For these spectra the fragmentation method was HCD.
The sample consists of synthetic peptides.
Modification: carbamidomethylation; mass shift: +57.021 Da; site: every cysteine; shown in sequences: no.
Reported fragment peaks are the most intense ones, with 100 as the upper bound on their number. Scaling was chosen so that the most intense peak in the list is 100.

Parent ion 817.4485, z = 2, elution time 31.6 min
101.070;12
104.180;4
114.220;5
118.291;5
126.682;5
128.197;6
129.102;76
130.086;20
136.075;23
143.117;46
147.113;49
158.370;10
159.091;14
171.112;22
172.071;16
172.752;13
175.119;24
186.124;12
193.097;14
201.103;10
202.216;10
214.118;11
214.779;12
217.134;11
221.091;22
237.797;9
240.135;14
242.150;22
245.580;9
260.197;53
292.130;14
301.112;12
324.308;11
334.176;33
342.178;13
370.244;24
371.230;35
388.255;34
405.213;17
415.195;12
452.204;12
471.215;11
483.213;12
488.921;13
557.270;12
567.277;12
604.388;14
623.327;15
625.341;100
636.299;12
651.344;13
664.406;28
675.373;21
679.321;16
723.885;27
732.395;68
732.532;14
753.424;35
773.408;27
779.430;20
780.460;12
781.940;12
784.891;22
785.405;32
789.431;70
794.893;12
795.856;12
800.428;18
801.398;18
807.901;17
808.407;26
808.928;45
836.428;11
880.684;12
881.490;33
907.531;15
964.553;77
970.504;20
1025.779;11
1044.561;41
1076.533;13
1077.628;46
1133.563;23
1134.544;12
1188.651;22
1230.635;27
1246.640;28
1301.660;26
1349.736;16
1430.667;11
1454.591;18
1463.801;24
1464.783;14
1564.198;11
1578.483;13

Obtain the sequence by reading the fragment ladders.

With m/z 817.4485 and charge 2+, the precursor has a neutral mass of 1632.882 Da.

y series, C-terminal end first, starting from the mass of water plus a proton (19.018):
y1 147.113: +128.095 = K
y2 260.197: +113.084 = L/I
y3 388.255: +128.058 = Q
y5 664.406: +276.151 = perhaps L/I + Y (order unknown)
y6 779.430: +115.024 = D
y7 907.531: +128.101 = K
y8 964.553: +57.022 = G
y9 1077.628: +113.075 = L/I
y ion 1349.736: +272.108 = a gap, not read here
Difference between MH+ and the last y ion: 284.15 = perhaps Q + R (order unknown)

b ladder, starting at 1.007 for a proton, read from the N-terminus:
b2 171.112: +170.105 = perhaps A + V, or G + L/I (order unknown)
b4 342.178: +171.066 = perhaps G + N (order unknown)
b6 557.270: +215.092 = perhaps N + T, or Q + S (order unknown)
b ion 970.504: +413.234 = a gap, not read here
b ion 1133.563: +163.059 = Y
b ion 1246.640: +113.077 = L/I
From the final b ion to the full peptide (MH+, water subtracted): 369.24 = a gap, not read here

Across the two ladders, b 171.112 to the complement of y 1349.736: 114.05 = N
Across the two ladders, b 342.178 to the complement of y 1349.736: 57.02 = G

Sequence with mass gaps: [170.105]NG[215.092]LGKDYLQLK. L is written for L/I.

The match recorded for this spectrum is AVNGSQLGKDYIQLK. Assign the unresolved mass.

170.105: AV, 170.106 by calculation
215.092: SQ, 215.091 by calculation
Calculated mass 1632.884 Da; observed 1632.882 Da.

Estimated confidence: near certain
Peak identities: 147.113 y1, 260.197 y2, 388.255 y3, 664.406 y5, 779.430 y6, 907.531 y7, 964.553 y8, 1077.628 y9, 1349.736 y12, 675.373 y12++, 1463.801 y13, 732.395 y13++, 781.940 y14++, 171.112 b2, 342.178 b4, 557.270 b6, 970.504 b10, 1133.563 b11, 567.277 b11++, 1246.640 b12, 129.102 y1-H2O, 130.086 y1-NH3, 370.244 y3-H2O, 371.230 y3-NH3, 1188.651 y10-NH3, 723.885 y13-NH3++, 773.408 y14-NH3++, 143.117 a2, 808.928 prec-NH3++, 172.071 internal NG, 186.124 internal GK, 214.118 internal VN, 242.150 internal QL, 405.213 internal YIQ, 101.070 immonium Q, 136.075 immonium Y